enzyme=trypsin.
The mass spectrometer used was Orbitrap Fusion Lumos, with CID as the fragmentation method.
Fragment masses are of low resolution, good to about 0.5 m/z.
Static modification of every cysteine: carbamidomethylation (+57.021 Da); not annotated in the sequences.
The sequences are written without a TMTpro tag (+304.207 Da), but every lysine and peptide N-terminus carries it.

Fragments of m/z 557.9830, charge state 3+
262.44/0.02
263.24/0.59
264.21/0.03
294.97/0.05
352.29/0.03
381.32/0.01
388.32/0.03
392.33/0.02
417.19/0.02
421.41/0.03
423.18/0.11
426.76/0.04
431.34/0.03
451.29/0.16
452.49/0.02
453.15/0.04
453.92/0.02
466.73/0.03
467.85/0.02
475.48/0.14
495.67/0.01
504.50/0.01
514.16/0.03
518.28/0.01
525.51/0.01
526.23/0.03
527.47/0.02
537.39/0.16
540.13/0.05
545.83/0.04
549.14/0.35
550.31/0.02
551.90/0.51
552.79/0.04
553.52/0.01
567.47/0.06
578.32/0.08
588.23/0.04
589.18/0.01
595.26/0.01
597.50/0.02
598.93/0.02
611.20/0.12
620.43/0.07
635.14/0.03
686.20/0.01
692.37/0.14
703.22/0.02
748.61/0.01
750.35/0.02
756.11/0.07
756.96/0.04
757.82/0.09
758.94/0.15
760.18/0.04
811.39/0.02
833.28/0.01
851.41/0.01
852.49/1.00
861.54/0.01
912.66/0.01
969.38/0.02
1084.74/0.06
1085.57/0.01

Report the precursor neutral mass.
It comes to 1670.927 Da, via (m/z − 1.00728) × 3.

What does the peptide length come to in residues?
It has 9 residues.

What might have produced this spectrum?
VYPFTGDHK
Confidence: secure

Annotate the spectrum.
451.29 → y1+
588.23 → y2+
294.97 → y2++
352.29 → y3++
431.34 → y5++
635.14 → y8++
567.47 → b2+
1084.74 → b7+
611.20 → b8++
551.90 → precursor-H2O+++
589.18 → y2+ iso1
1085.57 → b7+ iso1

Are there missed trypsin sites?
Zero missed sites.